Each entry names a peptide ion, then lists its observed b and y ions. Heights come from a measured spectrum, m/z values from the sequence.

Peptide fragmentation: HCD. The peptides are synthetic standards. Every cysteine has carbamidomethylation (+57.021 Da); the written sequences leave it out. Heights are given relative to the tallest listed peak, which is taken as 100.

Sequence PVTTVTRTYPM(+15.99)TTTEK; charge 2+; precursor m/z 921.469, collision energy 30
147.113 22 y1
197.128 34 b2
276.155 24 y2
298.176 19 b3
377.203 34 y3
399.224 7 b4
478.251 21 y4
579.298 9 y5
632.324 6 b11(2+)
755.441 8 b7
823.387 65 y7
856.489 8 b8
1019.552 100 b9
1344.646 6 y11
1465.736 10 b13

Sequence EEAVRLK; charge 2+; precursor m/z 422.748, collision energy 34
147.113 19 y1
258.187 3 y4(2+)
259.092 9 b2
260.197 8 y2
293.705 14 y5(2+)
330.130 1 b3
358.227 3 y6(2+)
416.298 37 y3
515.366 37 y4
585.299 5 b5
586.404 100 y5
698.383 7 b6
715.446 17 y6

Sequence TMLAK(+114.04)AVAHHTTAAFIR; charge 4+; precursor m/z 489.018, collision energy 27
175.119 5 y1
218.139 2 y3(2+)
233.095 28 b2
288.203 12 y2
330.181 2 b5(2+)
346.180 6 b3
390.224 1 y7(2+)
408.560 2 y11(3+)
417.217 4 b4
432.239 1 y12(3+)
435.271 13 y3
458.754 14 y8(2+)
483.254 1 b13(3+)
506.309 12 y4
512.951 13 y13(3+)
519.282 1 b9(2+)
527.283 12 y9(2+)
536.630 35 y14(3+)
562.802 24 y10(2+)
574.325 100 y15(3+)
577.346 14 y5
612.336 25 y11(2+)
618.005 16 y16(3+)
638.335 2 b11(2+)
647.854 41 y12(2+)
678.393 15 y6
724.377 3 b13(2+)
730.392 5 b6
768.923 19 y13(2+)
779.441 12 y7
804.442 18 y14(2+)
829.460 2 b7
916.500 7 y8

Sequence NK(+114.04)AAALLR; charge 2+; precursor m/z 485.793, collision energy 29
175.119 12 y1
288.203 5 y2
357.188 22 b2
401.287 7 y3
428.225 10 b3
428.772 22 y7(2+)
472.324 15 y4
499.262 2 b4
543.361 40 y5
570.299 1 b5
614.398 100 y6
683.383 1 b6
796.468 1 b7
856.536 4 y7

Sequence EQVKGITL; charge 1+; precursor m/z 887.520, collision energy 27
258.108 20 b2
357.177 27 b3
485.272 13 b4
531.350 49 y5
542.293 26 b5
630.419 22 y6
655.377 100 b6
756.425 32 b7
758.477 3 y7

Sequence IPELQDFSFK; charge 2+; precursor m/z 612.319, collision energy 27
147.113 2 y1
211.144 3 b2
294.181 1 y2
340.187 4 b3
381.213 1 y3
528.282 4 y4
555.777 100 y9(2+)
643.309 2 y5
696.356 2 b6
771.367 4 y6
884.451 7 y7
1013.494 10 y8
1110.547 9 y9

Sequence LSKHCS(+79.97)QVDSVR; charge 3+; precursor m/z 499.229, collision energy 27
175.119 16 y1
201.123 12 b2
313.658 5 b5(2+)
361.219 34 y3
397.157 3 b6(2+)
466.277 7 b4
476.246 98 y4
510.720 11 b8(2+)
515.705 8 y8(2+)
568.234 9 b9(2+)
575.315 41 y5
584.234 28 y9(2+)
648.282 42 y10(2+)
691.798 100 y11(2+)
703.373 14 y6
1030.402 3 y8

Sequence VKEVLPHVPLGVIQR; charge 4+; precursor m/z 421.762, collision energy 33
175.119 25 y1
208.634 13 y3(2+)
228.171 9 b2
258.169 1 y4(2+)
303.178 66 y2
357.213 5 b3
402.242 40 b7(2+)
416.262 100 y3
451.777 22 b8(2+)
456.282 3 b4
486.293 2 y13(3+)
500.303 6 b9(2+)
515.330 8 y4
556.845 2 b10(2+)
569.366 5 b5
572.352 23 y5
585.356 7 b11(2+)
666.419 4 b6
782.488 3 y7
803.477 10 b7
902.546 15 b8
1169.704 3 b11

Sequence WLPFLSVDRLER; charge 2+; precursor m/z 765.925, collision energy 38
175.119 24 y1
300.171 8 b2
304.162 1 y2
397.223 1 b3
417.246 9 y3
437.741 1 y7(2+)
494.283 3 y8(2+)
544.292 1 b4
567.817 3 y9(2+)
573.347 16 y4
616.343 100 y10(2+)
672.885 14 y11(2+)
688.374 1 y5
787.442 2 y6
874.474 4 y7
987.558 2 y8
1134.627 2 y9
1231.679 9 y10
1356.731 3 b11